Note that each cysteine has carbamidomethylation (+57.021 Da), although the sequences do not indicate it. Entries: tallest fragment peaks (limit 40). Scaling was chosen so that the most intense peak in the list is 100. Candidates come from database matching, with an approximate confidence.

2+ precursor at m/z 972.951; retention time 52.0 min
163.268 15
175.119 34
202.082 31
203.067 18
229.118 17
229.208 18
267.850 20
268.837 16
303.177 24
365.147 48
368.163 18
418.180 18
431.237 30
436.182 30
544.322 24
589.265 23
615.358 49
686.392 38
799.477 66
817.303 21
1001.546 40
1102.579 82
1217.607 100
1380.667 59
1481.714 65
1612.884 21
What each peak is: y1 = 175.119; y2 = 303.177; y3 = 431.237; y4 = 544.322; y5 = 615.358; y6 = 686.392; y7 = 799.477; y9 = 1001.546; y10 = 1102.579; y11 = 1217.607; y12 = 1380.667; y13 = 1481.714; b2 = 203.067; int DL = 229.118
Match: SDGGFTYDTSDLAALQQR - 99%
Modified residues: none
Formula: C82H125N23O32
Matched intensity: 70%
Cleavages seen: 13 of 17
Measured neutral mass: 1943.887 Da
Order not fixed by the main ion series: S1-D2, G3-F5, S10-D11

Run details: The peptides result from digestion with trypsin. Measured on Orbitrap Fusion Lumos.